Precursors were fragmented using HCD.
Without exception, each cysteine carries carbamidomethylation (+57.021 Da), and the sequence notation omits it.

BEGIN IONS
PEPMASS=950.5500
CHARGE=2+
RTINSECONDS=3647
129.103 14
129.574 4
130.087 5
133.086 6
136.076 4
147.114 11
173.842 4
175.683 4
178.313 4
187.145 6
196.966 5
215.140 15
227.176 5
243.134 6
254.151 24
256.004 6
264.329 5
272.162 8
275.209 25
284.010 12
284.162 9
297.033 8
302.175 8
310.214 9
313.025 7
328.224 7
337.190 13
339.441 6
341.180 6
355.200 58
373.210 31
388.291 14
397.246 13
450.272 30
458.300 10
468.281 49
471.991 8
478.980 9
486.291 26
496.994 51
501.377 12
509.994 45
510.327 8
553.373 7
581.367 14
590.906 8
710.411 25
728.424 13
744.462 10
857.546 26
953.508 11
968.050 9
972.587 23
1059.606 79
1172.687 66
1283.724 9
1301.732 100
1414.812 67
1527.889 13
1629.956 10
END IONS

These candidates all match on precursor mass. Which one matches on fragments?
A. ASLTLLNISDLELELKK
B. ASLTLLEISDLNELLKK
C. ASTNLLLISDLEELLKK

ASLTLLEISDLNELLKK, candidate B. In terms of matched b and y ions, the counts are 9 for A, 16 for B and 4 for C.

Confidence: good, 90%
Ions assigned:
1301.73  y11
1059.61  y9
1414.81  y12
1172.69  y10
355.20  b4-H2O
468.28  b5-H2O
373.21  b4
857.55  y7
486.29  b5
275.21  y2
710.41  b7-H2O
254.15  b3-H2O
972.59  y8
215.14  internal LT
129.10  y1-H2O
581.37  b6-H2O
388.29  y3
728.42  b7
1527.89  y13
501.38  y4
147.11  y1
744.46  y6
458.30  a5
310.21  internal LTL-H2O
1283.72  y11-H2O
272.16  b3
328.22  internal LTL
243.13  internal LE
187.15  internal LT-CO
227.18  internal LL
130.09  y1-NH3